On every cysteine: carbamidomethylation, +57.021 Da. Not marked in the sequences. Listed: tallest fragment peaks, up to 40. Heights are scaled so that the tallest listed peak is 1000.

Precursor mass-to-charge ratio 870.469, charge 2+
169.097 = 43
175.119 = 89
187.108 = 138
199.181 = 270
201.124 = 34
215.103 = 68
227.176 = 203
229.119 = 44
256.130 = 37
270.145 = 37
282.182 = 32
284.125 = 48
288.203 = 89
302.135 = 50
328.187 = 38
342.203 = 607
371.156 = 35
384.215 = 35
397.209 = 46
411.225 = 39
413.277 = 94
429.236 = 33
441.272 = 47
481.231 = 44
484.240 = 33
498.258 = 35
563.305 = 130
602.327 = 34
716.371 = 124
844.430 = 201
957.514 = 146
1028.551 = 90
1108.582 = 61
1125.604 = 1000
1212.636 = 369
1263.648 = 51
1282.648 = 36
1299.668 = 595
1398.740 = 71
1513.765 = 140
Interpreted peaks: 175.119: y1, 288.203: y2, 602.327: y5, 716.371: y6, 844.430: y7, 957.514: y8, 1028.551: y9, 1125.604: y10, 563.305: y10++, 1212.636: y11, 1299.668: y12, 1398.740: y13, 1513.765: y14, 227.176: b2, 342.203: b3, 441.272: b4, 1108.582: y10-NH3, 1282.648: y12-NH3, 199.181: a2, 413.277: a4, 169.097: int(PA), 187.108: int(VS), 201.124: int(LD-CO), 215.103: int(DV), 229.119: int(LD), 256.130: int(SPA), 282.182: int(PAL), 284.125: int(DVS-H2O), 302.135: int(DVS), 328.187: int(LDV)
Top hit: LLDVSSPALQNNAELR [0.99]
Modified residues: none; Elemental formula: C74H126N22O26; Share of listed intensity explained: 93%; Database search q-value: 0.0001; Source protein: Fumarylacetoacetase (693082, Q2F699); Organism: Bombyx mori; Stretches of unproven order: N12-E14

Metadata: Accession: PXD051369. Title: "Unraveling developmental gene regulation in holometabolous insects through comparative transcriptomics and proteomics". The analysed material came from Bombyx mori. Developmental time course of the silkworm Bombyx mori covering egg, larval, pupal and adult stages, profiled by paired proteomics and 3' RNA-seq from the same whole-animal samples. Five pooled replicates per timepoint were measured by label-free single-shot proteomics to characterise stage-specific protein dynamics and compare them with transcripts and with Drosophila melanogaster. Recorded for this sample: material: whole animal; time: egg, freshly laid (white); stage: egg. The proteins underwent trypsin digestion. For these measurements the instrument was Orbitrap Exploris 480 and fragmentation was done by HCD.